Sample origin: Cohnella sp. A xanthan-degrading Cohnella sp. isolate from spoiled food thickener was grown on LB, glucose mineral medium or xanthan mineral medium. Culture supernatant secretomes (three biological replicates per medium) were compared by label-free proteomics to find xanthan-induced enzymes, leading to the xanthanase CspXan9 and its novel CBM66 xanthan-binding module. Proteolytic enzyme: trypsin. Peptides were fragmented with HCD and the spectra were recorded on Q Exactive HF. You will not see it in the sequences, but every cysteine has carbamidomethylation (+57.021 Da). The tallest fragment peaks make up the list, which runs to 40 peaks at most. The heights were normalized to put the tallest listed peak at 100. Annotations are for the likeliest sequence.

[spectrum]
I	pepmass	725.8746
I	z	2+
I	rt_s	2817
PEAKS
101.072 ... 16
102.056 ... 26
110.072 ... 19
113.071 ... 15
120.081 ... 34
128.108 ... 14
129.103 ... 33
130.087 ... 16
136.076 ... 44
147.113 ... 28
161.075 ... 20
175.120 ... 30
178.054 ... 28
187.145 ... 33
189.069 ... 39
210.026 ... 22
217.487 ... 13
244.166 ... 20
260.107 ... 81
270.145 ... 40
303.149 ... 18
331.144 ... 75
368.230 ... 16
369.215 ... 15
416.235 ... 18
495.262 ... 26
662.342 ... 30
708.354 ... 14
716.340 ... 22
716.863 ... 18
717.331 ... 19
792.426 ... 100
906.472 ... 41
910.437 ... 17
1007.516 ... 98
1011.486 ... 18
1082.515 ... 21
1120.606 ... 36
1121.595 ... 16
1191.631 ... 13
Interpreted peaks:
m/z 120.081: immonium F
m/z 129.103: y1-H2O
m/z 130.087: y1-NH3
m/z 147.113: y1
m/z 161.075: a2
m/z 189.069: b2
m/z 260.107: b3
m/z 303.149: a4
m/z 331.144: b4
m/z 495.262: y4
m/z 716.863: prec-H2O 2+
m/z 792.426: y7
m/z 906.472: y8
m/z 1007.516: y9
m/z 1120.606: y10
m/z 1191.631: y11
Call: GMAAITNPTVNSFK - very high, 99%
Elemental formula: C63H103N17O20S; Calculated monoisotopic mass: 1449.7286 Da; Intensity explained: 56%; Cleavages seen: 8 of 13; Protein: Glutamine synthetase (glnA, A0ABT6TFL8); Measured neutral mass: 1449.735 Da; Order taken from the database: G1-M2, P8-V10, N11-F13